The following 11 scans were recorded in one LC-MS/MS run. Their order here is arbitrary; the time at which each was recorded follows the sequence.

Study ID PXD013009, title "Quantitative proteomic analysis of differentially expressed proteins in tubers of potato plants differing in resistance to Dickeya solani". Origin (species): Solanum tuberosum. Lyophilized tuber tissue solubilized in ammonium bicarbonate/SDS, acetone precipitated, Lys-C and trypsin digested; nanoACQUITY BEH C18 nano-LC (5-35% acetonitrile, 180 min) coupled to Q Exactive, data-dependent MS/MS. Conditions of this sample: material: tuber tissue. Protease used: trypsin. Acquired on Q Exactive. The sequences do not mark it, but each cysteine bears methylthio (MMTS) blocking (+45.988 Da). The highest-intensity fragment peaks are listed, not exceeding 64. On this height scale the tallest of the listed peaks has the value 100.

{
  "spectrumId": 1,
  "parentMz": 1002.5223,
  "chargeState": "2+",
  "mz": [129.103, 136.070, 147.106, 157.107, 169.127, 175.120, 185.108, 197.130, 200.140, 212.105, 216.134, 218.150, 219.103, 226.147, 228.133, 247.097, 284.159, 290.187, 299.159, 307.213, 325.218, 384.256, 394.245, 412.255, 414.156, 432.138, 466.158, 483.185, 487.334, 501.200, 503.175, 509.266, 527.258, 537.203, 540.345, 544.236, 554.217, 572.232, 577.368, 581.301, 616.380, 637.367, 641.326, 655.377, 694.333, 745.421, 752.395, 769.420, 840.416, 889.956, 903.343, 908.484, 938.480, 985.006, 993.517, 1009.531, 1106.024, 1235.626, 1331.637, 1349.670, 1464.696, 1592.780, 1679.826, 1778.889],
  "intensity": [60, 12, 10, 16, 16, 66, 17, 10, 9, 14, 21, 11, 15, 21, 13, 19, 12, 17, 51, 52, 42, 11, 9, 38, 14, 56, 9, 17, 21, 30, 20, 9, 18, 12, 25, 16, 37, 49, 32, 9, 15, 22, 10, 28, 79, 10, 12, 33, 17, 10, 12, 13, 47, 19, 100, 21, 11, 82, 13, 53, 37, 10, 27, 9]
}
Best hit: KPVSKDNPETYEEALKR (confidence 0.99)
Peak labels: y1-H2O (157.107) | y1 (175.120) | int. PV (197.130) | int. NP (212.105) | int. SK (216.134) | int. PVS (284.159) | b3-H2O (307.213) | b4-H2O (394.245) | b4 (412.255) | y4 (487.334) | b5 (540.345) | y5 (616.380) | b6-H2O (637.367) | int. PVSKDN (641.326) | b6 (655.377) | y6 (745.421) | b7-NH3 (752.395) | b7 (769.420) | y14^2+ (840.416) | y15^2+ (889.956) | y7 (908.484) | y16^2+ (938.480) | precursor-H2O^2+ (993.517) | y8 (1009.531) | y10 (1235.626) | y11 (1349.670) | y12 (1464.696) | y13 (1592.780) | y14 (1679.826) | y15 (1778.889)
Recorded at 37.9 min

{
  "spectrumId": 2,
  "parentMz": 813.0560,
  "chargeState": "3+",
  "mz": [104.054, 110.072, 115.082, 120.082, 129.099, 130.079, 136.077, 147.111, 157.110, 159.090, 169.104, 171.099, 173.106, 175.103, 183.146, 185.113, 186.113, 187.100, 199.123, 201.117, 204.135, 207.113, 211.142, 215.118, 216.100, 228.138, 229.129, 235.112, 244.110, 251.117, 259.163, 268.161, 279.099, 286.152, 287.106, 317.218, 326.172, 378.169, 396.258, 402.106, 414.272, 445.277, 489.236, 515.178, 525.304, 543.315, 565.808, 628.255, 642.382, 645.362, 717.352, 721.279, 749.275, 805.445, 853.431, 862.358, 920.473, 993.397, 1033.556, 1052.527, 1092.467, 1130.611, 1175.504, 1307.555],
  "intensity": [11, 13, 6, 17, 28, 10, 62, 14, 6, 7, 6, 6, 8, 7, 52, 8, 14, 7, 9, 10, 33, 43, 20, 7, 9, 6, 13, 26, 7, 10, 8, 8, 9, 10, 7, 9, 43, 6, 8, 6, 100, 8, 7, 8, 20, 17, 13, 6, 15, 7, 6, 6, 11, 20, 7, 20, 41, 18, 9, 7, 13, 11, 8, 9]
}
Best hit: AYLDCHLMVTNPLDYVEPLGK (confidence 0.99)
Peak labels: Imm-M (104.054) | Imm-H (110.072) | Imm-Y (136.077) | y1 (147.111) | y4-NH3^2+ (199.123) | y2 (204.135) | a2 (207.113) | int. PL (211.142) | int. TN (216.100) | int. DY (279.099) | y3 (317.218) | int. PLD (326.172) | int. DYV (378.169) | y4-H2O (396.258) | y4 (414.272) | int. PLDY (489.236) | int. LDCH (515.178) | y5-H2O (525.304) | y5 (543.315) | y10^2+ (565.808) | y6 (642.382) | a6 (721.279) | b6 (749.275) | y7 (805.445) | b7 (862.358) | y8 (920.473) | b8 (993.397) | y9 (1033.556) | b9 (1092.467) | y10 (1130.611) | b10-H2O (1175.504) | b11 (1307.555)
Recorded at 135.1 min

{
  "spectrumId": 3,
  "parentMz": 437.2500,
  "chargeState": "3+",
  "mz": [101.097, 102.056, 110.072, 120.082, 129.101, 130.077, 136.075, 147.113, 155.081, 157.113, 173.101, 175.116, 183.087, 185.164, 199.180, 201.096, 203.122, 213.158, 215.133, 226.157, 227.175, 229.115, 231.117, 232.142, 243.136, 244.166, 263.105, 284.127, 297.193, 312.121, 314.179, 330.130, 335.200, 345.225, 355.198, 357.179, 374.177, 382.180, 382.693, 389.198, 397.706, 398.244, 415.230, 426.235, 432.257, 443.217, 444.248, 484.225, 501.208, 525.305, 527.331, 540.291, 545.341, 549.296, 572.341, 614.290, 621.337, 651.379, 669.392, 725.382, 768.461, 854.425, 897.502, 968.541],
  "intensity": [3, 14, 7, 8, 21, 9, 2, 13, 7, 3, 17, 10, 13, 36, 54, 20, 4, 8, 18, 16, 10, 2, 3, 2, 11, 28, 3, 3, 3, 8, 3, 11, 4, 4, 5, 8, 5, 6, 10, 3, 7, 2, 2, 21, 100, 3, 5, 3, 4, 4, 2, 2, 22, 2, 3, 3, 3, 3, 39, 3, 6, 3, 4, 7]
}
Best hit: VLEAEVPKAEPK (confidence 0.99)
Peak labels: Imm-E (102.056) | y1-H2O (129.101) | y1 (147.113) | a2 (185.164) | b2 (213.158) | y2-H2O (226.157) | y2 (244.166) | int. PKA (297.193) | int. EAE-H2O (312.121) | int. EAE (330.130) | y6^2+ (335.200) | y3-H2O (355.198) | y4-H2O (426.235) | int. LEAE (443.217) | y4 (444.248) | y10-H2O^2+ (540.291) | y10^2+ (549.296) | y5 (572.341) | y6-H2O (651.379) | y6 (669.392) | y7 (768.461) | y8 (897.502) | y9 (968.541)
Recorded at 39.0 min

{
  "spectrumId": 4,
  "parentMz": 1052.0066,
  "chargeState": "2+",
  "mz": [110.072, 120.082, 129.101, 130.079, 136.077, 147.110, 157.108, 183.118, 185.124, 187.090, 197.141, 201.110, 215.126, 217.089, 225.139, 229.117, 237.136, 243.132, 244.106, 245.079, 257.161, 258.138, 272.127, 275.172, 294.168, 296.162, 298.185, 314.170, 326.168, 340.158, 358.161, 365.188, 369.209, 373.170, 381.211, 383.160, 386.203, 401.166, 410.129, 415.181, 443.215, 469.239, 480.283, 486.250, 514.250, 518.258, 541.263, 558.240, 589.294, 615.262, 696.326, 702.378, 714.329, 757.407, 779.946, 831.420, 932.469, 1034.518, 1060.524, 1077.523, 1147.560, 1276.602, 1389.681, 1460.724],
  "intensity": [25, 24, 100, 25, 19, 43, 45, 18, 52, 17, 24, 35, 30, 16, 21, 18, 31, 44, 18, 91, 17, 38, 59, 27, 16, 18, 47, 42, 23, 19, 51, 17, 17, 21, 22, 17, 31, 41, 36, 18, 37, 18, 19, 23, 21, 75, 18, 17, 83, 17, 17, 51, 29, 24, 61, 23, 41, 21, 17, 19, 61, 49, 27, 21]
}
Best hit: GVDELEALESQTELANEQK (confidence 0.99)
Peak labels: a2 (129.101) | y1 (147.110) | int. EL (243.132) | int. DE (245.079) | y2-H2O (257.161) | b3 (272.127) | y2 (275.172) | int. LEA-H2O (296.162) | int. LEA (314.170) | int. DEL (358.161) | a4 (373.170) | b4-H2O (383.160) | y3-H2O (386.203) | b4 (401.166) | int. ELEA (443.215) | b5 (514.250) | y4 (518.258) | y5 (589.294) | b7-H2O (696.326) | y6 (702.378) | b7 (714.329) | y7 (831.420) | y8 (932.469) | y9 (1060.524) | y10 (1147.560) | y11 (1276.602) | y12 (1389.681) | y13 (1460.724)
Recorded at 89.3 min

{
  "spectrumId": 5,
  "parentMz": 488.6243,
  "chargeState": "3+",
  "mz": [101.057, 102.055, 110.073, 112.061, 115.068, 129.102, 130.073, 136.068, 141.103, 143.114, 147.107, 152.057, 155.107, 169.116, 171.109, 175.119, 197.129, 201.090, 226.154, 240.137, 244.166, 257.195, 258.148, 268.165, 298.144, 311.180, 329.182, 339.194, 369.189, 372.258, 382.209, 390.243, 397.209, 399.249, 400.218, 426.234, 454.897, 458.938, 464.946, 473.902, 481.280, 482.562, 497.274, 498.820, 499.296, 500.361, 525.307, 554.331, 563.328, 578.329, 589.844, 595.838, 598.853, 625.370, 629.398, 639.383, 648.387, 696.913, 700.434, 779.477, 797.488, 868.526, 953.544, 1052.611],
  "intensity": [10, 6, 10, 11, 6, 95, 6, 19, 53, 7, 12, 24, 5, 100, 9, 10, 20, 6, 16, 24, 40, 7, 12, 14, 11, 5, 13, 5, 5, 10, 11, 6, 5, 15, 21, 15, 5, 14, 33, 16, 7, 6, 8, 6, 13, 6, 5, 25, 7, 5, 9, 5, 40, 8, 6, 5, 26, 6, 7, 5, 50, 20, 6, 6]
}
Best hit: APVAEKAPAEKKPK (confidence 0.99)
Peak labels: Imm-E (102.055) | y1-H2O (129.102) | a2 (141.103) | y2-H2O (226.154) | y2 (244.166) | b3 (268.165) | int. AEK (329.182) | y3 (372.258) | y7-H2O^2+ (390.243) | int. PVAE (397.209) | y7^2+ (399.249) | int. AEKA (400.218) | int. EKAP (426.234) | y13^3+ (464.946) | y9^2+ (498.820) | y4 (500.361) | int. PVAEK (525.307) | y10-H2O^2+ (554.331) | y10^2+ (563.328) | b6-H2O (578.329) | y11-H2O^2+ (589.844) | y11^2+ (598.853) | y5 (629.398) | y12-H2O^2+ (639.383) | y12^2+ (648.387) | y13^2+ (696.913) | y6 (700.434) | y7-H2O (779.477) | y7 (797.488) | y8 (868.526)
Recorded at 20.2 min

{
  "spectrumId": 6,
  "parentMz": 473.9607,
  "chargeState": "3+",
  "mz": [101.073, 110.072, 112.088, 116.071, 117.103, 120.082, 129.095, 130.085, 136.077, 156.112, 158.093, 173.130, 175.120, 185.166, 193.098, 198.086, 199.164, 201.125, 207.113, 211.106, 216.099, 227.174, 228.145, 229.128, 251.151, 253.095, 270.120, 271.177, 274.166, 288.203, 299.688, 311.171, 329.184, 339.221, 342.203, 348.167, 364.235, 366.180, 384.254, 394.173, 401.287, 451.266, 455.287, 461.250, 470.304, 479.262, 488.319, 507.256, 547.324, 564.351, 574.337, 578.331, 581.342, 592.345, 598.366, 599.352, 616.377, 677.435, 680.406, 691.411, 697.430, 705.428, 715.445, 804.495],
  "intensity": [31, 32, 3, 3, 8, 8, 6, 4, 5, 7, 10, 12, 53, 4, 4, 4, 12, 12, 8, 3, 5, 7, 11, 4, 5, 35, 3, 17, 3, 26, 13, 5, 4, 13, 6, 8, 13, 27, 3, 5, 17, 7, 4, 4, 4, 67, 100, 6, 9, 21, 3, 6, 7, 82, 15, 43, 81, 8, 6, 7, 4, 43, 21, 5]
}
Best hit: LLHDLIVQSLLR (confidence 0.99)
Peak labels: Imm-Q (101.073) | Imm-H (110.072) | Imm-R-NH3 (112.088) | y1-NH3 (158.093) | int. SL-CO (173.130) | y1 (175.120) | int. QS-H2O (198.086) | int. SL (201.125) | int. QS (216.099) | b2 (227.174) | int. LH (251.151) | int. HD (253.095) | y2-NH3 (271.177) | y2 (288.203) | y5-H2O^2+ (299.688) | int. QSL-H2O (311.171) | int. QSL (329.184) | int. DLI (342.203) | b3 (364.235) | int. LHD (366.180) | y3 (401.287) | a4 (451.266) | b4-H2O (461.250) | y4-H2O (470.304) | b4 (479.262) | y4 (488.319) | a5 (564.351) | b5-H2O (574.337) | b5 (592.345) | y5-H2O (598.366) | y5-NH3 (599.352) | y5 (616.377) | a6 (677.435) | y6-H2O (697.430) | b6 (705.428) | y6 (715.445) | b7 (804.495)
Recorded at 104.6 min

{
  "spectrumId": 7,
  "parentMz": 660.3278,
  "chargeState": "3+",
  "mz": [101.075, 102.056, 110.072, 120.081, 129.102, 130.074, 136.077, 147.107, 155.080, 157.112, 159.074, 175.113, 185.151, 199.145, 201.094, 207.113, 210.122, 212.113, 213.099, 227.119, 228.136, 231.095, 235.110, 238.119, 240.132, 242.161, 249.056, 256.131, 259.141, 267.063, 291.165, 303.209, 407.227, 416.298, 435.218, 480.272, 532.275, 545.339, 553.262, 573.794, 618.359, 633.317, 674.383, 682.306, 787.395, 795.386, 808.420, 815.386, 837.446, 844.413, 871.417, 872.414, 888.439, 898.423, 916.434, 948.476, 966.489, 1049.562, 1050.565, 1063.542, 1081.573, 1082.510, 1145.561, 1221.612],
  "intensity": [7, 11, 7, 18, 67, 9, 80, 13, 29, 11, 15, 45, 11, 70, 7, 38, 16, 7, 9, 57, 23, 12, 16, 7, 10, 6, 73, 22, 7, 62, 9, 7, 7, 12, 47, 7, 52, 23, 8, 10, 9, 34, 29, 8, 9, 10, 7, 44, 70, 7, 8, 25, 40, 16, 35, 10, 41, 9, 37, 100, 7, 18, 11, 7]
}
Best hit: RFMPEPGTPEYEELKR (confidence 0.98)
Peak labels: Imm-E (102.056) | Imm-F (120.081) | Imm-Y (136.077) | int. PGT-H2O (238.119) | int. PGT (256.131) | a3 (407.227) | y3 (416.298) | b3 (435.218) | b4 (532.275) | y4 (545.339) | y9-H2O^2+ (573.794) | y5 (674.383) | a7 (787.395) | b7 (815.386) | y6 (837.446) | a8 (888.439) | b8-H2O (898.423) | b8 (916.434) | y7-H2O (948.476) | y7 (966.489) | y8 (1063.542) | y10 (1221.612)
Apparently also in the isolation window: YAGTELEFDGSK [z=2] - b2 (235.110) | y3 (291.165) | y5 (553.262) | y6 (682.306) | y7 (795.386)
Recorded at 55.8 min

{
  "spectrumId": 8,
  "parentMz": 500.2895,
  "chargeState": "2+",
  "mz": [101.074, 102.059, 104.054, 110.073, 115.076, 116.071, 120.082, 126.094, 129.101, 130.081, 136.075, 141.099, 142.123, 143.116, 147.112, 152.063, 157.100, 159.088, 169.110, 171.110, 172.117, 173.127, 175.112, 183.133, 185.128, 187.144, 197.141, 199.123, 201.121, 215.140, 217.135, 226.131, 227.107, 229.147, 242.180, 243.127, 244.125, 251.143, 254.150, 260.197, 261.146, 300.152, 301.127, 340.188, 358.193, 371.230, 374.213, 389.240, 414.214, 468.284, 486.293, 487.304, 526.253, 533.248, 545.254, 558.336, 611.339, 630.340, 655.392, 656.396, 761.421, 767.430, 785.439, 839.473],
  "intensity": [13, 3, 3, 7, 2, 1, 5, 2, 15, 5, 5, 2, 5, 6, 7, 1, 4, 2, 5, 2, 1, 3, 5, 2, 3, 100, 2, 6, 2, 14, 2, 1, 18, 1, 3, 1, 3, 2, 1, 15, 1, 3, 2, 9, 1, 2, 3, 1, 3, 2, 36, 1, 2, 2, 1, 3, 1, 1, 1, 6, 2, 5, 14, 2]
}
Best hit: TIEGIPELK (confidence 0.99)
Peak labels: y1-H2O (129.101) | y1 (147.112) | a2 (187.144) | b2 (215.140) | y2 (260.197) | int. IEG (300.152) | int. IPE (340.188) | y3-H2O (371.230) | y3 (389.240) | y4-H2O (468.284) | y4 (486.293) | b6 (611.339) | y6 (656.396) | y7-H2O (767.430) | y7 (785.439)
Recorded at 68.9 min

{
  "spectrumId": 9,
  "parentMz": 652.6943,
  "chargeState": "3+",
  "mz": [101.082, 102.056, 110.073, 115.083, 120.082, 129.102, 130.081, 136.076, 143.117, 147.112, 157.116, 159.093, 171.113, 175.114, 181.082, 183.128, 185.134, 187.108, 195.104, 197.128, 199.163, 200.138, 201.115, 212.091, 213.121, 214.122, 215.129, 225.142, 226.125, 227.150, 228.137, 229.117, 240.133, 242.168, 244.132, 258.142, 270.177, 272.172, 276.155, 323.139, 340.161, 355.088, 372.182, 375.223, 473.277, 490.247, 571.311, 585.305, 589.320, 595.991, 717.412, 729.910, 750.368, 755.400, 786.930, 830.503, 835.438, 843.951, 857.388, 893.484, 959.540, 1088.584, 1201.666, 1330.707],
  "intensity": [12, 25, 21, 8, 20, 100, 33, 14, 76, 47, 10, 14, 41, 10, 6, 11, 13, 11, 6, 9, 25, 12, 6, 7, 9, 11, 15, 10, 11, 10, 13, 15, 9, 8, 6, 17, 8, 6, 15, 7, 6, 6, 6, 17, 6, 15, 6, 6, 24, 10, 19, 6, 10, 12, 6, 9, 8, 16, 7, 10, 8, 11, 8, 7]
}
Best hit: GLVNNKEIEELKVDVEK (confidence 0.99)
Peak labels: Imm-E (102.056) | y1-H2O (129.102) | a2 (143.117) | y1 (147.112) | b2 (171.113) | int. VE (229.117) | y2-H2O (258.142) | b3 (270.177) | y2 (276.155) | y3 (375.223) | y4 (490.247) | y5-H2O (571.311) | y5 (589.320) | y15^3+ (595.991) | y6 (717.412) | y12^2+ (729.910) | b7 (755.400) | y13^2+ (786.930) | y7 (830.503) | y14-NH3^2+ (835.438) | y14^2+ (843.951) | y15^2+ (893.484) | y8 (959.540) | y9 (1088.584) | y10 (1201.666) | y11 (1330.707)
Recorded at 76.0 min

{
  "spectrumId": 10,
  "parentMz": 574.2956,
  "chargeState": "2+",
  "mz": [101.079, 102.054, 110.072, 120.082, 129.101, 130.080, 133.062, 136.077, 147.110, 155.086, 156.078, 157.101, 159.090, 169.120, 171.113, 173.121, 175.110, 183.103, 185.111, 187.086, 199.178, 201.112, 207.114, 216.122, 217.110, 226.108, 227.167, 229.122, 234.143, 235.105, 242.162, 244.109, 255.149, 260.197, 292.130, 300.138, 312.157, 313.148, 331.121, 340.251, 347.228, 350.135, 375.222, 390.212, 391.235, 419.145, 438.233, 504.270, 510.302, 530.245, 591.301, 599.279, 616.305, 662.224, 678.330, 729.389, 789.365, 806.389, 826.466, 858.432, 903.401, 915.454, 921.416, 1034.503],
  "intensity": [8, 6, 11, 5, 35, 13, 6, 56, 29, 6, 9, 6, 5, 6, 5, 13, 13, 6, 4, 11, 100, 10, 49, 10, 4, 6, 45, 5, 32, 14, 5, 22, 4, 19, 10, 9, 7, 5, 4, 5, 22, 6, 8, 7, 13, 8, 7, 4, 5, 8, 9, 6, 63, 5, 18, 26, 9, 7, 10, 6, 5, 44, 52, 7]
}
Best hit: LIDQSSEDLK (confidence 0.99)
Peak labels: Imm-E (102.054) | y1-H2O (129.101) | y1 (147.110) | a2 (199.178) | y2 (260.197) | y3 (375.222) | y4 (504.270) | y5 (591.301) | y6 (678.330) | y7-NH3 (789.365) | y7 (806.389) | y8-H2O (903.401) | y8 (921.416) | y9 (1034.503)
Recorded at 36.7 min

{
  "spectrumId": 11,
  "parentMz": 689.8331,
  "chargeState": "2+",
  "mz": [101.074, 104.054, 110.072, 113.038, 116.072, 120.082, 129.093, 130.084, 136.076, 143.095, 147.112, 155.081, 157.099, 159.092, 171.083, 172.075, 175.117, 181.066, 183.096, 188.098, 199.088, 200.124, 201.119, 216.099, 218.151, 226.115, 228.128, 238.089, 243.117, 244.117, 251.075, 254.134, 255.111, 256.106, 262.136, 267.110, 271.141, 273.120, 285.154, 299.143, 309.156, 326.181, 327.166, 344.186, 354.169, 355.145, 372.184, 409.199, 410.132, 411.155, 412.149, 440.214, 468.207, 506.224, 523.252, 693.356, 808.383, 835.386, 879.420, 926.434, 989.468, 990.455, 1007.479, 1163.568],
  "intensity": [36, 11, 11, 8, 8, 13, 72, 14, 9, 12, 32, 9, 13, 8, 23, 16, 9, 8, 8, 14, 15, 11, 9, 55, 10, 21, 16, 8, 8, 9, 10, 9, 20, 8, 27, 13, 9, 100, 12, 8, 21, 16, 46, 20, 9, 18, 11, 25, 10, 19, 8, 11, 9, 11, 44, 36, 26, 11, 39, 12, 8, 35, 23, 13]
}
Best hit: TNGVQADGINFDK (confidence 0.99)
Peak labels: Imm-F (120.082) | y1-NH3 (130.084) | y1 (147.112) | int. GV (157.099) | b2 (216.099) | b3-H2O (255.111) | int. NGV (271.141) | b3 (273.120) | int. GVQ (285.154) | b4 (372.184) | y8^2+ (440.214) | y4-NH3 (506.224) | y4 (523.252) | y6 (693.356) | y7 (808.383) | y8 (879.420) | y9-H2O (989.468) | y9-NH3 (990.455) | y9 (1007.479) | y11 (1163.568)
Recorded at 51.8 min